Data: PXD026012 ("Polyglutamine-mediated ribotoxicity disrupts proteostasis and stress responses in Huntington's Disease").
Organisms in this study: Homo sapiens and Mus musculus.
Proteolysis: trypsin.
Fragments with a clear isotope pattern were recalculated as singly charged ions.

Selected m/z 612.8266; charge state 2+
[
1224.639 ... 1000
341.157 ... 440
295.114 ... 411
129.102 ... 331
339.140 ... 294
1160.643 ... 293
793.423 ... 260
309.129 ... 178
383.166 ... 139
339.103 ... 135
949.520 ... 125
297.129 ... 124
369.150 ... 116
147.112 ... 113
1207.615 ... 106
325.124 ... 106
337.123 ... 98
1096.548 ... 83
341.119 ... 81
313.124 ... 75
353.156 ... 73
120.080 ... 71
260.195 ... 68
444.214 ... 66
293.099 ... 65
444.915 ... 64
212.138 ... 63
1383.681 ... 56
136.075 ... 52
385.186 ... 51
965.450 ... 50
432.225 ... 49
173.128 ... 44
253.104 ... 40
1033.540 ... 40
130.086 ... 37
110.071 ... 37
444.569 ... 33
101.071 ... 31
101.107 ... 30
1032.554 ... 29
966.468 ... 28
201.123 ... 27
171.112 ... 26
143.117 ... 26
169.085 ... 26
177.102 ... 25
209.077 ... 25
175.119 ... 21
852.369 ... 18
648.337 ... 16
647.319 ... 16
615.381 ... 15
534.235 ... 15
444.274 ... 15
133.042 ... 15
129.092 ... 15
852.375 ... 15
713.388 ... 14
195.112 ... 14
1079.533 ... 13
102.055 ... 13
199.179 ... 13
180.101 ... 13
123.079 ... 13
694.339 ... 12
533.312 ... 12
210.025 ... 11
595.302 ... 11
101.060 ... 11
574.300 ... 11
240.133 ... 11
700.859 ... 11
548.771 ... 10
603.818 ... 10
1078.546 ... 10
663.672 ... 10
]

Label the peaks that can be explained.
147.112: y1; 260.195: y2; 533.312: y4; 793.423: y6; 949.520: y8; 1096.548: y9; 548.771: y9 2+; 432.225: b4; 852.375: b7; 965.450: b8; 1078.546: b9; 129.102: y1-H2O; 130.086: y1-NH3; 1032.554: y9-CH4SO; 1079.533: y9-NH3; 212.138: b2-CH4SO; 101.107: a1; 603.818: prec-H2O 2+; 1224.639: prec; 133.042: imm C(cam); 136.075: imm Y

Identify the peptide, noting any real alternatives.
1) KM(ox)GVPYC(cam)IIK - 0.99